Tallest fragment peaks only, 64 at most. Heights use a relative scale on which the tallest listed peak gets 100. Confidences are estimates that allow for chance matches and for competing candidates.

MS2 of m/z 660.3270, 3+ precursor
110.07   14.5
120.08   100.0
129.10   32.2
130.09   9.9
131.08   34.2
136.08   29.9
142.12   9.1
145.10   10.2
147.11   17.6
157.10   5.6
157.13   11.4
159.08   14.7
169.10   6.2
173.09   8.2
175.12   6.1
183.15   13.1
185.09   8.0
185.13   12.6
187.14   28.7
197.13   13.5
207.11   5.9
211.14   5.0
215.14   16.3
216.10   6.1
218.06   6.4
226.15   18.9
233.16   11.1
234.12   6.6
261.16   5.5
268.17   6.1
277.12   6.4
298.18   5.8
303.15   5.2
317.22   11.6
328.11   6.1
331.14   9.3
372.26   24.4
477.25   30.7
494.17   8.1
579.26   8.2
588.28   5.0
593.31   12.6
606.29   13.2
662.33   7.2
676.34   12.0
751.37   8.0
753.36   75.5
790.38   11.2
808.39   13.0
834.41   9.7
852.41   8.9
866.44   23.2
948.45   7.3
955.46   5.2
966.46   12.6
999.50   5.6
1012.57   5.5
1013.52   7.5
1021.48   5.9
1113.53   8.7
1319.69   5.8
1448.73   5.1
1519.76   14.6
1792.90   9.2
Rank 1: SAPSHSLATNFIFEC(+57.02)GIK
Est. probability: 0.99
PTMs: carbamidomethylation on C15
Intensity explained: 64%
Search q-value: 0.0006
Order not shown by the fragments: S1-A2, P3-A8, T9-N10, G16-I17
Ion assignments:
mz,ion
110.07,H immonium
120.08,F immonium
129.10,y_1-H2O
130.09,y_1-NH3
131.08,a_2
145.10,internal AT-CO
147.11,y_1
157.10,internal PS-CO
157.13,internal LA-CO
159.08,b_2
169.10,internal AP
173.09,internal AT
185.09,internal PS
185.13,internal LA
216.10,internal TN
218.06,internal C(+57.02)G
233.16,internal FI-CO
261.16,internal FI
277.12,internal FE
317.22,y_3
331.14,internal C(+57.02)GI
477.25,y_4
494.17,internal FEC(+57.02)G
588.28,y_5-H2O
593.31,internal PSHSLA
606.29,y_5
662.33,b_7-H2O
751.37,b_8
753.36,y_6
834.41,b_9-H2O
866.44,y_7
948.45,b_10-H2O
966.46,b_10
1113.53,b_11

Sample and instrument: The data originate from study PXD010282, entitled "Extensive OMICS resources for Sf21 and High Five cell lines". Organisms in this study: Spodoptera frugiperda and Trichoplusia ni. Conditions of this sample: strain: Sf21; material: cells; extract: tryptic peptides, high pH reversed-phase prefractionated; method: MaxQuant Andromeda peak list, HCD FTMS. Protein cleavage by trypsin. The peak lists were processed by MaxQuant, which moves fragments of known charge to their 1+ m/z.